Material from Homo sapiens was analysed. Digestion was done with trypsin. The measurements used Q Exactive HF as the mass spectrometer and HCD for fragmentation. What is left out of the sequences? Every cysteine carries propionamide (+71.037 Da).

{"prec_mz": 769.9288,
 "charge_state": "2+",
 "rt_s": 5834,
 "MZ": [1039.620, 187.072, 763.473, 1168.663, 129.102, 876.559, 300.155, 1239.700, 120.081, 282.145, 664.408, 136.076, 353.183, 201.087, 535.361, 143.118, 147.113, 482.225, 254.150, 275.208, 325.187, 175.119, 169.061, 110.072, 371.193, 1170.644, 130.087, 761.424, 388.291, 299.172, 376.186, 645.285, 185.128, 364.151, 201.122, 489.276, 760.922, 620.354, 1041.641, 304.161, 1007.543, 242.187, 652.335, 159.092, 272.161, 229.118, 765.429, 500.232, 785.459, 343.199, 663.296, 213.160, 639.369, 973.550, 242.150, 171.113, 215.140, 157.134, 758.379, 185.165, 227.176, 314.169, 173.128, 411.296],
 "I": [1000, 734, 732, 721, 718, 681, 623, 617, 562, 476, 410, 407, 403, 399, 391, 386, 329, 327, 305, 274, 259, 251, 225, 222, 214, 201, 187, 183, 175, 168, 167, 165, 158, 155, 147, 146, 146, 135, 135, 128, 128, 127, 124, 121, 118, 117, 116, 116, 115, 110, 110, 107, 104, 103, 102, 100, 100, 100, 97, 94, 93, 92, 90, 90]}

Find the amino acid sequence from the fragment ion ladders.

Converting the precursor at m/z 769.9288 (2+) to neutral mass gives 1537.843 Da.

Reading from the C-terminal end, the y series starts at water plus a proton (19.018):
y1 147.113: +128.095 = K
y2 275.208: +128.095 = K
y3 388.291: +113.083 = L/I
y4 535.361: +147.070 = F
y5 664.408: +129.047 = E
y6 763.473: +99.065 = V
y7 876.559: +113.086 = L/I
y8 1039.620: +163.061 = Y
y9 1168.663: +129.043 = E
y10 1239.700: +71.037 = A
Difference between MH+ and the last y ion: 299.15 = maybe L/I + W; order not shown

b ions, from the N-terminus, starting at a proton (1.007):
b? 187.072: +186.065 = maybe W, or A + D, or E + G; order not shown
b? 300.155: +113.083 = L/I
b? 371.193: +71.038 = A
b? 500.232: +129.039 = E
b? 663.296: +163.064 = Y

These steps get as far as {186.065}LAEYLVEFLKK, leaving the gaps open. Any L could be I.

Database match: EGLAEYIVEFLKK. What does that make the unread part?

Gap 186.065 -> EG (186.064)
The whole peptide comes to 1537.839 Da, against 1537.843 measured.

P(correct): 99%
What each peak is:
* 120.081 = imm. F
* 129.102 = y1-18
* 130.087 = y1-17
* 136.076 = imm. Y
* 143.118 = int. GL-28
* 147.113 = y1
* 157.134 = int. LA-28
* 169.061 = b2-18
* 171.113 = int. GL
* 185.128 = int. LA
* 185.165 = int. IV-28
* 187.072 = b2
* 201.087 = int. AE
* 201.122 = int. VE-28
* 213.160 = int. IV
* 229.118 = int. VE
* 242.150 = int. GLA
* 242.187 = int. LK
* 272.161 = a3
* 275.208 = y2
* 282.145 = b3-18
* 300.155 = b3
* 314.169 = int. LAE
* 343.199 = a4
* 353.183 = b4-18
* 364.151 = int. AEY
* 371.193 = b4
* 376.186 = int. VEF
* 388.291 = y3
* 482.225 = b5-18
* 500.232 = b5
* 535.361 = y4
* 620.354 = y10^2
* 645.285 = b6-18
* 663.296 = b6
* 664.408 = y5
* 758.379 = b7-18
* 760.922 = precursor-18^2
* 761.424 = precursor-18^2 13C
* 763.473 = y6
* 876.559 = y7
* 1039.620 = y8
* 1168.663 = y9
* 1239.700 = y10